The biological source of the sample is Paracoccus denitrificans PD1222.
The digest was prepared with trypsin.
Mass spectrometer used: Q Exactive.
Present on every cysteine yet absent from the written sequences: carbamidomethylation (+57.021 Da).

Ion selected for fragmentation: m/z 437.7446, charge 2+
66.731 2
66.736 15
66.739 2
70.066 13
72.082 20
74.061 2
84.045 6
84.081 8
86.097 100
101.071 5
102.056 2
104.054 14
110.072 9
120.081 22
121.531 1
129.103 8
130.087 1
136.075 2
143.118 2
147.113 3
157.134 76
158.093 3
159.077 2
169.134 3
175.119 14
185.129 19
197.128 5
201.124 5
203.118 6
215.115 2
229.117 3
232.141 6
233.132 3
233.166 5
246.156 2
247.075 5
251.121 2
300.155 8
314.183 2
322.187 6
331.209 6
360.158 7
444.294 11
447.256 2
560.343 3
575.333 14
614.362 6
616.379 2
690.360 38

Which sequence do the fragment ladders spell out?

The neutral mass of the precursor (m/z 437.7446, 2+) is 873.475 Da.

y series (read from the C-terminus; start 19.018, water plus a proton):
y1 175.119: +156.101 = R
y2 232.141: +57.022 = G
y3 331.209: +99.068 = V
y4 444.294: +113.085 = L/I
y5 575.333: +131.039 = M
y6 690.360: +115.027 = D
Mass difference, last y ion to MH+: 184.12 = tentatively A + L/I, order unknown

Take a proton (1.007) as the start and read the b series from the N-terminus:
b2 185.129: +184.122 = tentatively A + L/I, order unknown
b3 300.155: +115.026 = D

So far the sequence reads <184.122>DMLVGR, with masses in place of the unread parts. Each L may be isoleucine.

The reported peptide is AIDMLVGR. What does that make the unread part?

- AI: calculated 184.121, observed 184.122
Calculated mass 873.474 Da; observed 873.475 Da.

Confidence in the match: 0.99
Fragment annotation: y(1) = 175.119 | y(2) = 232.141 | y(3) = 331.209 | y(4) = 444.294 | y(5) = 575.333 | y(6) = 690.360 | b(2) = 185.129 | b(3) = 300.155 | y(1)-NH3 = 158.093 | y(2)-NH3 = 215.115 | y(3)-NH3 = 314.183 | a(2) = 157.134 | internal ID-CO = 201.124 | internal ID = 229.117 | internal DM = 247.075 | internal IDM = 360.158 | imm(V) = 72.082 | imm(L/I) = 86.097 | imm(M) = 104.054